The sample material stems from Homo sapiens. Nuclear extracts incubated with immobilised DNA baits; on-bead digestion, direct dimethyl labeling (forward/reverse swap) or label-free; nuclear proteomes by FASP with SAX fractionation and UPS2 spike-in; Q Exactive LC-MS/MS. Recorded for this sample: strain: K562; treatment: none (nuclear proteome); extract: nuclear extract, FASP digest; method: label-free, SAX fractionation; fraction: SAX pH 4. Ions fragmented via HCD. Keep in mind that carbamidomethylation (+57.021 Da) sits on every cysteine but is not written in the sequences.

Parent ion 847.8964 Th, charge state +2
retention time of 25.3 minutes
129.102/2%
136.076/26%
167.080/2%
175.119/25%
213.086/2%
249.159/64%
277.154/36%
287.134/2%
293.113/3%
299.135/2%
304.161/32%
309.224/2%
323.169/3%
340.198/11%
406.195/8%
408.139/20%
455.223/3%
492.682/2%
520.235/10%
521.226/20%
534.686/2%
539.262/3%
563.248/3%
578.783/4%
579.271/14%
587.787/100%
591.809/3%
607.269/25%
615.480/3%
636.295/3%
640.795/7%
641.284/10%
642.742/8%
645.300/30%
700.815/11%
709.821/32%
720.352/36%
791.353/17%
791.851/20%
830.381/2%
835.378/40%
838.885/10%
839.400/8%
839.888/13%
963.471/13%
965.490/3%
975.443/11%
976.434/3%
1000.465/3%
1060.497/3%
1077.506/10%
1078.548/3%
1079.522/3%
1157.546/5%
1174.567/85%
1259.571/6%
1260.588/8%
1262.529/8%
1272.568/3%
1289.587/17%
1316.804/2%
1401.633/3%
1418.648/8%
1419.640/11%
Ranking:
#1 LYEDPNKDLSSEER (0.99)
PTMs: none
Monoisotopic mass: 1693.7795 Da
Cleavages seen: 12 of 13
Source protein: Inositol hexakisphosphate and diphosphoinositol-pentakisphosphate kinase 2 (PPIP5K2, O43314)
Protein positions: 873-886
Protein's organism: Homo sapiens
Residues the ladder does not order: S11-E12
Peak identities:
129.102/2% [?]
136.076/26% [imm(Y)]
167.080/2% [?]
175.119/25% [y1]
213.086/2% [int(DP)]
249.159/64% [a2]
277.154/36% [b2]
287.134/2% [y2-NH3]
293.113/3% [int(YE)]
299.135/2% [?]
304.161/32% [y2]
309.224/2% [?]
323.169/3% [?]
340.198/11% [int(PNK)]
406.195/8% [b3]
408.139/20% [int(YED)]
455.223/3% [int(DPNK)]
492.682/2% [?]
520.235/10% [y4]
521.226/20% [b4]
534.686/2% [?]
539.262/3% [y9(2+)]
563.248/3% [?]
578.783/4% [y10-H2O(2+)]
579.271/14% [b10-H2O(2+)]
587.787/100% [y10(2+)]
591.809/3% [?]
607.269/25% [y5]
615.480/3% [?]
636.295/3% [y11-H2O(2+)]
640.795/7% [?]
641.284/10% [?]
642.742/8% [?]
645.300/30% [y11(2+)]
700.815/11% [y12-H2O(2+)]
709.821/32% [y12(2+)]
720.352/36% [y6]
791.353/17% [y13(2+)]
791.851/20% [y13(2+)+i]
830.381/2% [?]
835.378/40% [y7]
838.885/10% [parent-H2O(2+)]
839.400/8% [?]
839.888/13% [?]
963.471/13% [y8]
965.490/3% [?]
975.443/11% [b8]
976.434/3% [?]
1000.465/3% [?]
1060.497/3% [y9-NH3]
1077.506/10% [y9]
1078.548/3% [?]
1079.522/3% [?]
1157.546/5% [b10-H2O]
1174.567/85% [y10]
1259.571/6% [?]
1260.588/8% [?]
1262.529/8% [?]
1272.568/3% [y11-NH3]
1289.587/17% [y11]
1316.804/2% [?]
1401.633/3% [?]
1418.648/8% [y12]
1419.640/11% [y12+i]